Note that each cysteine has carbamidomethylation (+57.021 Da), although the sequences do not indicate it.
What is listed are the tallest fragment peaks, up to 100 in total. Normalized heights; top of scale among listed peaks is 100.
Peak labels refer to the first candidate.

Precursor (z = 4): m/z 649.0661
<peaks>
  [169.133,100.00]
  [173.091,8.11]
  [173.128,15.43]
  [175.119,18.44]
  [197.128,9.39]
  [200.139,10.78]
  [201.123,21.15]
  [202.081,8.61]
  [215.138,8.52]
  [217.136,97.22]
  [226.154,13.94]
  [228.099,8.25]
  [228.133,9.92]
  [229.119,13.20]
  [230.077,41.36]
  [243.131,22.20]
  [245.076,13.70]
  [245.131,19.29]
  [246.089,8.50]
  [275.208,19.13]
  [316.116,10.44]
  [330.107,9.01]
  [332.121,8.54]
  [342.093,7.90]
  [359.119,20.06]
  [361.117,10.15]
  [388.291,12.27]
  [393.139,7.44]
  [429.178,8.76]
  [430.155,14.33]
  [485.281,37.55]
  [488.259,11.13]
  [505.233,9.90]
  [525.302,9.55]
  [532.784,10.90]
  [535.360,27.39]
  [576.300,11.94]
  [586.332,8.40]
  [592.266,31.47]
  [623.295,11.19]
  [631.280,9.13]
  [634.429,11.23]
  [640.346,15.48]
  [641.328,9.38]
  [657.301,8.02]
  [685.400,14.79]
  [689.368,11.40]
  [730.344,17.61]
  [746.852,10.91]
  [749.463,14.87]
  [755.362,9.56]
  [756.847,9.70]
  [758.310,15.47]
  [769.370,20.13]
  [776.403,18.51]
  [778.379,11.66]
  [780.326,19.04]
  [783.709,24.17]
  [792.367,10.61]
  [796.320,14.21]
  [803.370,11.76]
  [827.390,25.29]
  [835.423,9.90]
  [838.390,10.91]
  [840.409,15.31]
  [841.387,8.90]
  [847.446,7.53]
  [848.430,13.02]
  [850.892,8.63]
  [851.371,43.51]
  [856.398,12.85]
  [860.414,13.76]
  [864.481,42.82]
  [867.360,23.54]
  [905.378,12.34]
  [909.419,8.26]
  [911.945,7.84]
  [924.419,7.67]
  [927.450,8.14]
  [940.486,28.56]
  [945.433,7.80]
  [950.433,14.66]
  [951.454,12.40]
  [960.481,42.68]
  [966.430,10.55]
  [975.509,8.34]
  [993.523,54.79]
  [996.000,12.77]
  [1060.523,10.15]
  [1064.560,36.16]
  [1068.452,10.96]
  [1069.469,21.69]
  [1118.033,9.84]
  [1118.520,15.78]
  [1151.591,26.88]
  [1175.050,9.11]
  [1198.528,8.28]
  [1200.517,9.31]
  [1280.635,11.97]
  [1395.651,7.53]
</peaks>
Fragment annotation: 275.208: y2 +KK, 388.291: y3 +L, 535.360: y4 +F, 634.429: y5 +V, 864.481: y7 +DD, 993.523: y8 +E, 1064.560: y9 +A, 532.784: y9++, 1151.591: y10 +S, 576.300: y10++, 1280.635: y11 +E, 1395.651: y12 +D, 960.481: y17++, 996.000: y18++ +A, 1060.523: y19++ +E, 1118.033: y20++ +D, 1175.050: y21++ +N, 783.709: y21+++, 827.390: y22+++ +M, 245.131: b2 +IM, 657.301: b12++, 847.446: y7-NH3, 975.509: y8-H2O, 488.259: y8-H2O++, 217.136: a2, 316.116: internal DEA, 359.119: internal NDE, 361.117: internal MND, 430.155: internal NDEA, 525.302: internal PKGEL
Shortlist:
  IMNDEAPKGELDESAEDDVFLKK (very high, 99%)
Modifications: none
Theoretical neutral mass: 2592.2265 Da
Error: +3.4 ppm
Backbone bonds with an ion: 16 of 22
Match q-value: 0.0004
Residues whose order the peaks leave open: P7-L11

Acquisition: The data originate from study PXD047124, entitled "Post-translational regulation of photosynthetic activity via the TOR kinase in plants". Origin (species): Nicotiana benthamiana. Sample conditions: material: leaf; treatment: AZD-8055 (TOR inhibitor); dose: 10 µM. The enzyme used for digestion was trypsin. The spectra come from Q Exactive, and fragmentation was by HCD.